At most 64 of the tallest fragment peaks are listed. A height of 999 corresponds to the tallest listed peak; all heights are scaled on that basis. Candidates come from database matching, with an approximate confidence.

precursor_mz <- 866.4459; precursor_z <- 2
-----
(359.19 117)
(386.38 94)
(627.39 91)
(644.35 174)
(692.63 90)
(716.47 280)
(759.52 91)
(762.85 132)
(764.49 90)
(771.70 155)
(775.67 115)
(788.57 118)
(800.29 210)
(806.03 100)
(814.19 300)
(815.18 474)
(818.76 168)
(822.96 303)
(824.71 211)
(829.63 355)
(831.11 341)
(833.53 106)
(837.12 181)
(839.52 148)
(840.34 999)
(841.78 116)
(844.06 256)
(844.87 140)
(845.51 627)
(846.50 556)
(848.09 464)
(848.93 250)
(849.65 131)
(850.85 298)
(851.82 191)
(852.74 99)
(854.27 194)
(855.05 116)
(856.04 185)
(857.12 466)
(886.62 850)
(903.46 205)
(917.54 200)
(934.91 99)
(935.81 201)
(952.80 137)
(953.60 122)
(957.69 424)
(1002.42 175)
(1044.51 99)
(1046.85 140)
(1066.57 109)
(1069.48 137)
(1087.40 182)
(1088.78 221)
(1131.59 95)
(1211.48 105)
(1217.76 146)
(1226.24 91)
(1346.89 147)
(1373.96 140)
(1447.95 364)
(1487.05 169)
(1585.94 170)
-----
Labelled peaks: y6 716.47, y7 +L 829.63, y8 +G 886.62, y9 +A 957.69, y10 +M 1088.78, y11 +E 1217.76, y12 +E 1346.89, y13 +T 1447.95, b3 +(+57.02)-NLT 386.38, b5 +EE 644.35, b8 +MAG 903.46, b10 +LD 1131.59, b14 1585.94, b5-NH3 627.39, precursor-H2O²⁺ 857.12
ID: (+57.02)-NLTEEMAGLDEIIVK, 0.70

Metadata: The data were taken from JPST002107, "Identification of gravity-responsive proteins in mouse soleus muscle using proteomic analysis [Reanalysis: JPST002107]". Sample: Mus musculus. The sample: strain: C57BL/6J; material: soleus muscle; treatment: hindlimb unloading. The sample was digested using trypsin. Measured on LTQ Orbitrap Elite. MS2 resolution: low (0.5 m/z tolerance).